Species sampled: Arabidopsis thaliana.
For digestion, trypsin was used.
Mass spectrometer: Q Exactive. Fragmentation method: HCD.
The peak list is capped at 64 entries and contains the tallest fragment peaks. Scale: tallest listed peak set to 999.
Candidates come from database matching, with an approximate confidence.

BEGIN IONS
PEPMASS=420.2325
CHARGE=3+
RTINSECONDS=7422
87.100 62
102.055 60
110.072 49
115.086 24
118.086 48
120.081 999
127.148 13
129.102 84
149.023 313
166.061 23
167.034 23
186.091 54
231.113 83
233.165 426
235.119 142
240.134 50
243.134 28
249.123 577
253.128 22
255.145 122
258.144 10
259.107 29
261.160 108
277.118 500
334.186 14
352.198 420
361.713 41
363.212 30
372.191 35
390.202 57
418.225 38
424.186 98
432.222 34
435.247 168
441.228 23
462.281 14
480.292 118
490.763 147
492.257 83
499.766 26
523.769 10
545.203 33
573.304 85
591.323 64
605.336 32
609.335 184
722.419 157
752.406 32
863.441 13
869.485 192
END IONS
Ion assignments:
mz,ion
102.055,Imm-E
110.072,Imm-H
118.086,y(1)
120.081,Imm-F
233.165,a(2)
235.119,int(PH)
240.134,int(EK-H2O)
243.134,int(LE)
249.123,int(FE-CO)
255.145,y(2)
258.144,int(EK)
259.107,int(FE-H2O)
261.160,b(2)
277.118,int(FE)
334.186,y(3)-H2O
352.198,y(3)
361.713,y(6)^2
363.212,int(KPH)
372.191,b(3)-H2O
390.202,b(3)
424.186,int(FEF)
435.247,y(7)^2
462.281,y(4)-H2O
480.292,y(4)
490.763,y(8)-H2O^2
492.257,int(EKPH)
499.766,y(8)^2
573.304,y(9)^2
591.323,y(5)-H2O
609.335,y(5)
722.419,y(6)
869.485,y(7)
Peptide candidates:
1) LFEFLEKPHV (0.99)
Formula: C62H91N13O15 | Theoretical neutral mass: 1257.6758 Da | Intensity explained: 85% | Cleavages seen: 9 of 9 | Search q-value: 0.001 | Neutral mass: 1257.676 Da | Cleavage: one end was not made by the enzyme | Residues the ladder does not order: none